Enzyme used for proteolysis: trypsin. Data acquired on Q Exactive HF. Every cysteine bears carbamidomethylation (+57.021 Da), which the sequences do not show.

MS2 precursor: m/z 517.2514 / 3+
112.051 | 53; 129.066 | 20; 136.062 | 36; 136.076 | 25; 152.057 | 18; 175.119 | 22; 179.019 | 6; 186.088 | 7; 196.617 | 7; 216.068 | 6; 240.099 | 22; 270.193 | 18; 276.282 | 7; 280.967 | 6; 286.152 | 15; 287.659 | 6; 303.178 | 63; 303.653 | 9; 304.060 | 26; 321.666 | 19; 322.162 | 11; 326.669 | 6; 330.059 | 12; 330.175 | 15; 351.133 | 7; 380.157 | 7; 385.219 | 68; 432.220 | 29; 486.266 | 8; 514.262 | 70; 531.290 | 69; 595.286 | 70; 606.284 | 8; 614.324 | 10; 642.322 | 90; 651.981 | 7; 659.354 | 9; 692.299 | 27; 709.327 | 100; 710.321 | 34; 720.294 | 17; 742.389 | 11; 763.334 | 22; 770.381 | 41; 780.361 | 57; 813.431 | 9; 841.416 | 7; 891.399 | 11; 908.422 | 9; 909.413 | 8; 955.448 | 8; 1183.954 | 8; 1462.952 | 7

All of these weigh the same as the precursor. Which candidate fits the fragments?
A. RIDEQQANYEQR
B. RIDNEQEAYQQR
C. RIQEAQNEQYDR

A, peptide RIDEQQANYEQR. Number of matched b and y ions: 14 for A, 4 for B and 3 for C.

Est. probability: 99%
What each peak is:
* 136.08 = imm(Y)
* 175.12 = y1
* 186.09 = internal AN
* 270.19 = b2
* 286.15 = y2-17
* 303.18 = y2
* 321.67 = b5^2
* 385.22 = b3
* 432.22 = y3
* 486.27 = a4
* 514.26 = b4
* 595.29 = y4
* 614.32 = a5
* 642.32 = b5
* 692.30 = y5-17
* 709.33 = y5
* 742.39 = a6
* 763.33 = y6-17
* 770.38 = b6
* 780.36 = y6
* 841.42 = b7
* 891.40 = y7-17
* 908.42 = y7